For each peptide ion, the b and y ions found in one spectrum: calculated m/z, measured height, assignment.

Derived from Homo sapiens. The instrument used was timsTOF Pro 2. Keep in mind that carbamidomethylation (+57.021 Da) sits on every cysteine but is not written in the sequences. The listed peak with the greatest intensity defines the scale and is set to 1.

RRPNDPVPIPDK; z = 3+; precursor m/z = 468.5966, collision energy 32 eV
[
262.140 -- 0.37 (y2)
320.170 -- 0.86 (b5(2+))
359.193 -- 0.59 (y3)
368.696 -- 0.71 (b6(2+))
418.230 -- 1.00 (b7(2+))
466.757 -- 0.46 (b8(2+))
523.299 -- 0.58 (b9(2+))
639.332 -- 0.16 (b5)
736.385 -- 0.33 (b6)
835.453 -- 0.25 (b7)
]

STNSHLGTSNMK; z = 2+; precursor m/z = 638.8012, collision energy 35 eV
[
392.196 -- 0.60 (y3)
527.221 -- 0.23 (b5)
580.276 -- 0.67 (y5)
637.297 -- 1.00 (y6)
640.305 -- 0.94 (b6)
750.381 -- 0.39 (y7)
798.374 -- 0.73 (b8)
885.406 -- 0.10 (b9)
887.440 -- 0.79 (y8)
999.449 -- 0.49 (b10)
1088.515 -- 0.30 (y10)
1130.490 -- 0.13 (b11)
]

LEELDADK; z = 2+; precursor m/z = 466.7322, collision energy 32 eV
[
262.140 -- 0.39 (y2)
333.177 -- 0.79 (y3)
372.177 -- 0.41 (b3)
448.204 -- 1.00 (y4)
561.288 -- 0.39 (y5)
690.330 -- 0.15 (y6)
819.373 -- 0.44 (y7)
]

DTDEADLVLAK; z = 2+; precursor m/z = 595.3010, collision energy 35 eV
[
217.082 -- 0.32 (b2)
218.150 -- 0.31 (y2)
331.234 -- 1.00 (y3)
332.109 -- 0.43 (b3)
430.302 -- 0.31 (y4)
461.151 -- 0.24 (b4)
532.189 -- 0.14 (b5)
543.386 -- 0.50 (y5)
647.216 -- 0.08 (b6)
658.413 -- 0.59 (y6)
729.451 -- 0.99 (y7)
760.300 -- 0.18 (b7)
858.493 -- 0.57 (y8)
973.520 -- 0.76 (y9)
]

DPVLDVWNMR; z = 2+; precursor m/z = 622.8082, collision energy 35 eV
[
306.159 -- 0.49 (y2)
312.155 -- 0.60 (b3)
420.202 -- 0.32 (y3)
425.239 -- 0.25 (b4)
540.266 -- 0.31 (b5)
606.282 -- 0.34 (y4)
705.350 -- 0.31 (y5)
820.377 -- 1.00 (y6)
933.461 -- 0.78 (y7)
939.457 -- 0.24 (b8)
1032.530 -- 0.30 (y8)
]

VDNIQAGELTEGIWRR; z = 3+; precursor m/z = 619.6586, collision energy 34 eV
[
329.146 -- 0.57 (b3)
459.251 -- 0.89 (y7(2+))
608.825 -- 0.84 (y10(2+))
644.344 -- 0.81 (y11(2+))
687.405 -- 0.55 (y5)
708.373 -- 0.71 (y12(2+))
764.915 -- 0.51 (y13(2+))
821.937 -- 0.54 (y14(2+))
879.450 -- 1.00 (y15(2+))
1030.579 -- 0.32 (y8)
]

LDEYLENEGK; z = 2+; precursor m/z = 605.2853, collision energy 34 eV
[
358.161 -- 1.00 (b3)
576.262 -- 0.81 (y5)
689.346 -- 0.71 (y6)
981.452 -- 0.62 (y8)
1096.479 -- 0.44 (y9)
]

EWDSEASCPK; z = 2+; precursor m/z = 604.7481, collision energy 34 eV
[
491.228 -- 0.68 (y4)
562.265 -- 0.77 (y5)
691.308 -- 0.30 (y6)
718.268 -- 1.00 (b6)
778.340 -- 0.90 (y7)
893.367 -- 0.52 (y8)
]

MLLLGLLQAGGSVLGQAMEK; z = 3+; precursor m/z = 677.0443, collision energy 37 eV
[
245.132 -- 0.60 (b2)
276.155 -- 0.52 (y2)
358.216 -- 0.57 (b3)
407.196 -- 0.96 (y3)
471.300 -- 0.25 (b4)
478.233 -- 0.48 (y4)
528.321 -- 1.00 (b5)
641.405 -- 0.34 (b6)
663.313 -- 1.00 (y6)
754.490 -- 0.93 (b7)
776.397 -- 0.23 (y7)
875.466 -- 0.33 (y8)
882.548 -- 0.21 (b8)
962.498 -- 0.22 (y9)
1019.519 -- 0.25 (y10)
1076.541 -- 0.36 (y11)
1147.578 -- 0.33 (y12)
1154.660 -- 0.21 (b12)
1388.720 -- 0.09 (y14)
]